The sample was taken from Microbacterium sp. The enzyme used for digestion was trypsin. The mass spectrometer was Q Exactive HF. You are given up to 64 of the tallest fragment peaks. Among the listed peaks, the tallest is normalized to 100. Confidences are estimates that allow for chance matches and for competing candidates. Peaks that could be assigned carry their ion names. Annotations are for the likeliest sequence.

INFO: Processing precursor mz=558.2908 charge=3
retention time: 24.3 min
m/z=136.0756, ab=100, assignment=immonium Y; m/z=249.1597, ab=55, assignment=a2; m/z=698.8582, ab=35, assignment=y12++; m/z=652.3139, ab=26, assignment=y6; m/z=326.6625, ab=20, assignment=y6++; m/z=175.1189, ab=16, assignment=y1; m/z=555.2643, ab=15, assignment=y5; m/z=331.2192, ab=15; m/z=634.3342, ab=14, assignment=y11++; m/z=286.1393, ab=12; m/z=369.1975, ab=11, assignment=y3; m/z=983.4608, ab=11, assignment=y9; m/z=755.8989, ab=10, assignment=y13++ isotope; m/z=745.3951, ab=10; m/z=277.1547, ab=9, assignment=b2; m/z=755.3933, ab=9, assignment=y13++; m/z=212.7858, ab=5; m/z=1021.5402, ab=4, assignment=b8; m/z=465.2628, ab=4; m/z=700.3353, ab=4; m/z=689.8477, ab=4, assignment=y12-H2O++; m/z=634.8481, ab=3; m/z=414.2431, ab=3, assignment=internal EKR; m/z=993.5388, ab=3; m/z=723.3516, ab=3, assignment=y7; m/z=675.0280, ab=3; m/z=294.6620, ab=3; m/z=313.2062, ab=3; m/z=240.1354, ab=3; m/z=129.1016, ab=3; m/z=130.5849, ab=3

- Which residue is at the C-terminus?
  Residue: arginine (R).

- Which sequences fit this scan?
  YLEKRPYAPGEHGR - 99%

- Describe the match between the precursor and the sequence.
  Referenced to the computed m/z of 558.2900, the error is +1.5 ppm.

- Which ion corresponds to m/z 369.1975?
  The identity of the m/z 369.1975 peak is y3: the last 3 residues (HGR), charge 1+.

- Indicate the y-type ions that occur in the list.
  y1, y3, y5, y6, y7, y9, y11, y12 and y13.